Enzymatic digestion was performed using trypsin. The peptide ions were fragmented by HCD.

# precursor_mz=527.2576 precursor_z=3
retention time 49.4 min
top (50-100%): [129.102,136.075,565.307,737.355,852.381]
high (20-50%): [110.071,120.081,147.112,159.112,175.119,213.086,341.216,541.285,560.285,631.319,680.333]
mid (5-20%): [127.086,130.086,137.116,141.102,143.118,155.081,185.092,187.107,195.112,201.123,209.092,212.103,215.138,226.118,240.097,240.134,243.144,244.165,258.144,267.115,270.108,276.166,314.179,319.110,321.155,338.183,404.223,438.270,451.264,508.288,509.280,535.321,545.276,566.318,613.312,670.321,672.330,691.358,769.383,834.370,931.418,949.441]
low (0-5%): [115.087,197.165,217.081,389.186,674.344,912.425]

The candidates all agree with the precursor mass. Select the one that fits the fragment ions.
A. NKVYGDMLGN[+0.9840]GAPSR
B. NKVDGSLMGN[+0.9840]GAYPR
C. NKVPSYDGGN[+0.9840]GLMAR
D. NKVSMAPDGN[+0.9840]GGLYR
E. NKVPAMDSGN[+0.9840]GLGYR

The peptide is NKVSMAPDGN[+0.9840]GGLYR (D).

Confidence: 0.99
Marked peaks:
| m/z | ion |
|---|---|
| 175.119 | y1+ |
| 338.183 | y2+ |
| 451.264 | y3+ |
| 508.288 | y4+ |
| 565.307 | y5+ |
| 680.333 | y6+ |
| 737.355 | y7+ |
| 852.381 | y8+ |
| 949.441 | y9+ |
| 243.144 | b2+ |
| 560.285 | b5+ |
| 631.319 | b6+ |
| 321.155 | y2-NH3+ |
| 834.370 | y8-H2O+ |
| 931.418 | y9-H2O+ |
| 226.118 | b2-NH3+ |
| 613.312 | b6-H2O+ |
| 159.112 | internal VS-CO |
| 185.092 | internal PD-CO |
| 187.107 | internal VS |
| 213.086 | internal PD |
| 270.108 | internal PDG |
| 389.186 | internal VSMA |
| 136.075 | Y immonium |